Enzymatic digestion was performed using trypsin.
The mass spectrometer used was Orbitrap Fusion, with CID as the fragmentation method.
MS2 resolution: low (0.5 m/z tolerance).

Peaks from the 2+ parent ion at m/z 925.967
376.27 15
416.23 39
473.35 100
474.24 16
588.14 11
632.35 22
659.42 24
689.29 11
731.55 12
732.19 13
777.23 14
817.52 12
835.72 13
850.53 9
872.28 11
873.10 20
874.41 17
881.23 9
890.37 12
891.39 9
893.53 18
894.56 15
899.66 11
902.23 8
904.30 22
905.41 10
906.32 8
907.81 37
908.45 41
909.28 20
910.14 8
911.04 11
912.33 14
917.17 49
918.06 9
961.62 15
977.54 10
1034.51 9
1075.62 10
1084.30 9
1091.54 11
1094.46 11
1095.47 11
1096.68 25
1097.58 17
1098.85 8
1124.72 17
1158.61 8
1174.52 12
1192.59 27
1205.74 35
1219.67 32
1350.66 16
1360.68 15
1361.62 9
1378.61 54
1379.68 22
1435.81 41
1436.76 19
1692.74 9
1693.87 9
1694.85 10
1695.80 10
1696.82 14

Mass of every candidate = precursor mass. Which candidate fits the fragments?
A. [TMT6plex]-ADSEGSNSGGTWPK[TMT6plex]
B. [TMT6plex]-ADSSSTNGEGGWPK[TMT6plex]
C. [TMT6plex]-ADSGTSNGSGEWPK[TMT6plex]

A, [TMT6plex]-ADSEGSNSGGTWPK[TMT6plex]. Compare the matched b and y ions: 18 for A, 10 for B and 7 for C.

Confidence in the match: 99%
Peaks accounted for: 376.27 [y1], 416.23 [b2], 473.35 [y2], 474.24 [y2 13C], 632.35 [b4], 659.42 [y3], 689.29 [b5], 817.52 [y5], 874.41 [y6], 890.37 [b7], 917.17 [p-H2O++], 961.62 [y7], 977.54 [b8], 1034.51 [b9], 1075.62 [y8], 1091.54 [b10], 1174.52 [b11-H2O], 1192.59 [b11], 1219.67 [y10], 1350.66 [a12], 1360.68 [b12-H2O], 1378.61 [b12], 1379.68 [b12 13C], 1435.81 [y12], 1436.76 [y12 13C]